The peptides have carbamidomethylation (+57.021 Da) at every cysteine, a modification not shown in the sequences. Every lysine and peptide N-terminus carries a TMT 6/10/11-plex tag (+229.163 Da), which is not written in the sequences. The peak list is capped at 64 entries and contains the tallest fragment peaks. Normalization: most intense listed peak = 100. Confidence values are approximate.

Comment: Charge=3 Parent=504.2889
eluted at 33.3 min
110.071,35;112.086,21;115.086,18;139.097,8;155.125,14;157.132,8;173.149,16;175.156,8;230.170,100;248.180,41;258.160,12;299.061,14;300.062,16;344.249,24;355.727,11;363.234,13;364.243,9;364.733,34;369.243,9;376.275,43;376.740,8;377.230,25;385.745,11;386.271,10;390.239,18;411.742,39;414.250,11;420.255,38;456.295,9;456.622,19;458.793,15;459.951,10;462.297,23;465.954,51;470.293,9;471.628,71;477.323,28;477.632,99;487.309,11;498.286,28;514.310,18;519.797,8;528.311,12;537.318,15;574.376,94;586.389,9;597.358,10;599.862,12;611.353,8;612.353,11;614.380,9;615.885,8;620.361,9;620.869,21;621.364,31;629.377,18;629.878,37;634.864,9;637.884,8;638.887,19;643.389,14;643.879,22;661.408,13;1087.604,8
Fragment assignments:
ion	m/z
intact tag	230.170
y(3)+	574.376
precursor-H3PO4+++	471.628
y(1)+	376.275
b(5)-H3PO4++	420.255
precursor-H2O+++	498.286
y(2)+	477.323
b(4)-NH3++	377.230
R-NH3 immonium	112.086
y(7)-H3PO4++	514.310
b(2)++	258.160
b(4)++	385.745
b(3)-NH3+	597.358
b(1)+	386.271
a(3)+	586.389
b(3)+	614.380
b(4)-H2O++	376.740
Hits:
1. REVRS(+79.97)PTK (0.99)
Modified residues: phosphorylation on S5; Formula: C56[13C]8H114N17[15N]2O20P; Monoisotopic mass: 1509.8434 Da; Error: +1.0 ppm; Matched intensity: 38%; Backbone bonds with an ion: 7 of 7; From protein: Band 4.1-like protein 2 (EPB41L2, O43491); Residues: 594-601; Species: Homo sapiens; Observed mass: 1509.845 Da; Order taken from the database: none

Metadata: The sample analysed here came from Homo sapiens. Four biliary tract cancer cell lines were treated with the LAT1-specific inhibitor JPH203 to examine changes in protein expression and phosphorylation signalling. Treated and control samples of each cell line were labelled with tandem mass tags and analysed as whole proteome and as IMAC-enriched phosphoproteome, each labelled set split into several fractions. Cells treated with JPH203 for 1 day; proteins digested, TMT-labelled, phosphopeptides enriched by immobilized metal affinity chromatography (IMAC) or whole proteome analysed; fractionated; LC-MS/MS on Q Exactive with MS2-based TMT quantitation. Experimental condition: strain: HuCCT1; material: biliary tract cancer cells; extract: IMAC phosphopeptide enrichment. Proteolysis was carried out with trypsin. Instrument for these spectra: Q Exactive.